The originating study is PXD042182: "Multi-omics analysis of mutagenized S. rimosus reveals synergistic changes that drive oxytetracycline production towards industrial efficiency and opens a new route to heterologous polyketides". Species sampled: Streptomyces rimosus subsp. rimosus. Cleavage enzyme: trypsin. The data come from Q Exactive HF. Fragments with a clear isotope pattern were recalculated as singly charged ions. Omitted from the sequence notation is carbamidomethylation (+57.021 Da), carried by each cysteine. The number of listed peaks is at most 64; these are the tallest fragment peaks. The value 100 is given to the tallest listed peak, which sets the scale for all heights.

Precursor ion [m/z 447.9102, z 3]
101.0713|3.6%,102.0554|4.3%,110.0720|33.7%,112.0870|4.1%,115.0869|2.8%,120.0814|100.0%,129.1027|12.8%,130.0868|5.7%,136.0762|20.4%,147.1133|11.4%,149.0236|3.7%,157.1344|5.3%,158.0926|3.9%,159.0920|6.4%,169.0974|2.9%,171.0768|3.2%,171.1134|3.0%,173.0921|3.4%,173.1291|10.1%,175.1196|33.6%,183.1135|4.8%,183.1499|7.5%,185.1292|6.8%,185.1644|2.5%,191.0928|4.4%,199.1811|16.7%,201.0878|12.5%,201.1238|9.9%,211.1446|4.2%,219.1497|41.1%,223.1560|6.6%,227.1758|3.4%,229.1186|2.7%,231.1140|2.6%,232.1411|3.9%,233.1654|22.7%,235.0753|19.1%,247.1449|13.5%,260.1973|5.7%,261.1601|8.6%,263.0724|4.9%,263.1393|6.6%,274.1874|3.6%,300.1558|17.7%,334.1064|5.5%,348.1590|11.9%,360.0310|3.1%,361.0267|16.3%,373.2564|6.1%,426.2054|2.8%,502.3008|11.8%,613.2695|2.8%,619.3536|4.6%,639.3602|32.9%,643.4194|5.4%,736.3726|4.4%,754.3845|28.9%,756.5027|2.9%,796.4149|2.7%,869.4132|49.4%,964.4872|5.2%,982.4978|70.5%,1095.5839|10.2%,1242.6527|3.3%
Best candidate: VFLLDDHEVVR (confidence 90%); or VFILDDHEVVR (confidence 10%)
The sequence fits with Ile and with Leu.
Mods: none | Precursor mass error: -0.1 ppm | Backbone bonds with an ion: 10 of 10 | Order not shown by the fragments: none
Assigned peaks (best match): {"175.1196": "y1", "274.1874": "y2", "373.2564": "y3", "502.3008": "y4", "639.3602": "y5", "754.3845": "y6", "869.4132": "y7", "982.4978": "y8", "1095.5839": "y9", "1242.6527": "y10", "247.1449": "b2", "158.0926": "y1-NH3", "736.3726": "y6-H2O", "426.2054": "y7-H2O++", "964.4872": "y8-H2O", "219.1497": "a2", "199.1811": "int. LL-CO", "201.1238": "int. LD-CO", "227.1758": "int. LL", "229.1186": "int. LD", "233.1654": "int. FL-CO", "261.1601": "int. FL", "102.0554": "imm. E", "110.0720": "imm. H", "112.0870": "imm. R-NH3", "120.0814": "imm. F"}